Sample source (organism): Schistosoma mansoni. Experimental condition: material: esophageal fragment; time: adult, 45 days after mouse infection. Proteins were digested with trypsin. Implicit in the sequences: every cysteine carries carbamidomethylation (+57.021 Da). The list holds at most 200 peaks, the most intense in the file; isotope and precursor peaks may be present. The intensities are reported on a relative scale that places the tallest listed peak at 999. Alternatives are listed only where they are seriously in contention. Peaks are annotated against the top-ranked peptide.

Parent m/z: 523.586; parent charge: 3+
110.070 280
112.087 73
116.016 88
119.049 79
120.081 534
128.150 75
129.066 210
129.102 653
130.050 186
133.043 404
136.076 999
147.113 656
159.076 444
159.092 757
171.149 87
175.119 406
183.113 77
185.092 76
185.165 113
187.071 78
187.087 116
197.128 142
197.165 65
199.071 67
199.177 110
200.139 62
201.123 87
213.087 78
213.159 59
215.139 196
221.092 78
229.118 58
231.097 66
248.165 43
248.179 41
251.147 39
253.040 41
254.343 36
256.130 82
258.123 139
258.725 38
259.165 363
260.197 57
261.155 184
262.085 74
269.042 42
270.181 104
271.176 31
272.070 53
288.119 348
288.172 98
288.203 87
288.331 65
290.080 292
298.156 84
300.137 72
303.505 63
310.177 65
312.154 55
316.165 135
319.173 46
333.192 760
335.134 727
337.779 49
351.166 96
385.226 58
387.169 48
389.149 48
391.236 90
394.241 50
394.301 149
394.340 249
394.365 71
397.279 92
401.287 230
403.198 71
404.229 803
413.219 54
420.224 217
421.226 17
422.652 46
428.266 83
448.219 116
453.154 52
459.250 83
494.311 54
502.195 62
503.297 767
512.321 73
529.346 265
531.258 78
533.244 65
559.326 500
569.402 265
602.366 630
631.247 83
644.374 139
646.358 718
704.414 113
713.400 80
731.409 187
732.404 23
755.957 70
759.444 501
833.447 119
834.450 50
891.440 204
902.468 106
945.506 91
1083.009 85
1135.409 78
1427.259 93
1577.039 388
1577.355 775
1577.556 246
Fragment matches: 129.102: y(1)-H2O; 133.043: C(cam) immonium; 136.076: Y immonium; 147.113: y(1); 159.092: W immonium; 221.092: b(2); 270.181: VVA internal; 316.165: y(2)-NH3; 333.192: y(2); 335.134: b(3); 389.149: CEV internal; 404.229: y(3); 420.224: a(4); 421.226: a(4) 13C; 448.219: b(4); 503.297: y(4); 531.258: b(5)-H2O; 602.366: y(5); 713.400: y(6)-H2O; 731.409: y(6); 891.440: y(7)
Top hit: YGNITECEVVAWK (confident)
Modifications: only the fixed ones
Chemical formula: C70H105N17O22S
Calculated monoisotopic mass: 1567.7341 Da
Intensity explained: 39%
Cleavages seen: 10 of 12
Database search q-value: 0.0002
Neutral mass: 1567.736 Da
Order not fixed by the main ion series: Y1-G2, T5-E6
Likely interfering peptide: KLTLLVGSNDQLIR/3 at m/z 523.98, with 175.119: y(1); 288.203: y(2); 401.287: y(3); 529.346: y(4); 569.402: b(5); 644.374: y(5); 902.468: y(8)